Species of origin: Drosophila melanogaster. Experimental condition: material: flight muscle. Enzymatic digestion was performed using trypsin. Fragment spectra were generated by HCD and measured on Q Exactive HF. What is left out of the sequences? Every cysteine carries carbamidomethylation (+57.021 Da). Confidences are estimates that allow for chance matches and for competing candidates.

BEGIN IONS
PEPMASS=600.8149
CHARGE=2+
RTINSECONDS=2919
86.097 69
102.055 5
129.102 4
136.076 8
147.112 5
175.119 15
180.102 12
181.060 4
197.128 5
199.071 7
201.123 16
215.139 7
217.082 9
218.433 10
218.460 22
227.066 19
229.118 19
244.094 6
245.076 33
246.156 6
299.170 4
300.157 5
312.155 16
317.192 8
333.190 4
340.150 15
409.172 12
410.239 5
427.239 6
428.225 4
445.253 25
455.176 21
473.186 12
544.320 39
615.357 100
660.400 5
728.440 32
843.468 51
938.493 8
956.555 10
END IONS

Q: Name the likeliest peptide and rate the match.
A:
1. EDIDIAVQAAR (99%)

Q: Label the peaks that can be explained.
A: y1 (175.119); y2 (246.156); y3 (317.192); y4 (445.253); y5 (544.320); y6 (615.357); y7 (728.440); y8 (843.468); y9 (956.555); b2 (245.076); b4 (473.186); y4-18 (427.239); y4-17 (428.225); b2-18 (227.066); b3-18 (340.150); b4-18 (455.176); a1 (102.055); a2 (217.082); internal DI-28 (201.123); internal DI (229.118); internal AVQ (299.170); internal DIA (300.157); Imm-L/I (86.097)

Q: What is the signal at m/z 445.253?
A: Assignment for m/z 445.253: y4, i.e. the last 4 residues (QAAR), charge 1+.